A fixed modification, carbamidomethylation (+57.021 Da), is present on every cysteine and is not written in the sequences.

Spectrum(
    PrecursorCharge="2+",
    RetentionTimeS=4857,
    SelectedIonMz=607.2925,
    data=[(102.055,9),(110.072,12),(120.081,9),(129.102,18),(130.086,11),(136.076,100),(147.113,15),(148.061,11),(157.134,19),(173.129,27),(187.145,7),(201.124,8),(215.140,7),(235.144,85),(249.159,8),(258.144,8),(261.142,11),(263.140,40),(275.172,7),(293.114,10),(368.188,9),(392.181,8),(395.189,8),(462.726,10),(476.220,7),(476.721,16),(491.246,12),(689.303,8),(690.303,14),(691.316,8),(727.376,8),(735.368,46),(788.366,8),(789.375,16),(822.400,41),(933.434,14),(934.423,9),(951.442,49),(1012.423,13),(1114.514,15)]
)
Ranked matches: {"VYESPFSEQK": "high"}
Modified residues: none
Chemical formula: C55H80N12O19
Backbone bonds with an ion: 7 of 9
From protein: Glycine dehydrogenase (decarboxylating), mitochondrial (GLDC, P23378)
Protein positions: 1007-1016
Species: Homo sapiens
Observed mass: 1212.570 Da
Order not fixed by the main ion series: P5-F6, S7-E8
Identified fragments: imm Y 136.08; a_2 235.14; y_8 951.44; y_6 735.37; y_7 822.40; b_2 263.14; y_1-H2O 129.10; y_1 147.11; y_9 1114.51; y_8-H2O 933.43; y_4 491.25; y_1-NH3 130.09; int. YE 293.11; y_8-NH3 934.42; imm F 120.08; imm E 102.06; y_6^2 368.19; y_2-NH3 258.14; b_3 392.18; y_8^2 476.22; y_2 275.17

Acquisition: Species of origin: Homo sapiens. The sample: method: Q Exactive, LC-MS/MS. Frag. method: HCD.